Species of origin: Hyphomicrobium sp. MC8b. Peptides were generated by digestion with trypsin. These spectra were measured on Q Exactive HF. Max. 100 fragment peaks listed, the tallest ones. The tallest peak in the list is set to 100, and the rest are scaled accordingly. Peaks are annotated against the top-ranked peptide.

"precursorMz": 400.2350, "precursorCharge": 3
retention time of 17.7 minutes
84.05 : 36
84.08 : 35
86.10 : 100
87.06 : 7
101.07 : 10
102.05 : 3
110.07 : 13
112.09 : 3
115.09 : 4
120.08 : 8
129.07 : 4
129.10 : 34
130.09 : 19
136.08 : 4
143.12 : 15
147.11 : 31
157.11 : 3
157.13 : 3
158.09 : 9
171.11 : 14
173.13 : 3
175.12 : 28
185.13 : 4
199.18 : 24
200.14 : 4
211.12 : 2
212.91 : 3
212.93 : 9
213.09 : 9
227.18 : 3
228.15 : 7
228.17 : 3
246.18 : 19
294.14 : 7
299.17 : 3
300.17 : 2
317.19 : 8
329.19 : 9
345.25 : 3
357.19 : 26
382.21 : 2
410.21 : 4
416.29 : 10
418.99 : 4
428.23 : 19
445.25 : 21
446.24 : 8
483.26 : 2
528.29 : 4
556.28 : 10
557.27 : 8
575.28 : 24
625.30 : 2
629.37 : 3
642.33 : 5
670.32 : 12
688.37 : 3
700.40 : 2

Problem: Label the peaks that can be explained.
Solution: [(147.11, "y1"), (246.18, "y2"), (345.25, "y3"), (173.13, "y3++"), (416.29, "y4"), (228.15, "b2"), (357.19, "b3"), (428.23, "b4"), (556.28, "b5"), (670.32, "b6"), (129.10, "y1-H2O"), (130.09, "y1-NH3"), (228.17, "y2-H2O"), (211.12, "b2-NH3"), (410.21, "b4-H2O"), (329.19, "a3"), (528.29, "a5"), (642.33, "a6"), (143.12, "int. AV-CO"), (157.13, "int. IA-CO"), (171.11, "int. AV"), (185.13, "int. IA"), (299.17, "int. NIA"), (84.05, "imm(E-H2O)"), (84.08, "imm(K-NH3)"), (86.10, "imm(L/I)"), (87.06, "imm(N)"), (101.07, "imm(Q)"), (102.05, "imm(E)"), (112.09, "imm(R-NH3)")]

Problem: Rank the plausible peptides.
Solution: RAEAQNIAVVK
How sure: 0.99

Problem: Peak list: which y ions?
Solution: y1, y2, y3 and y4.

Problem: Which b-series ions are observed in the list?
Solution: b2, b3, b4, b5 and b6.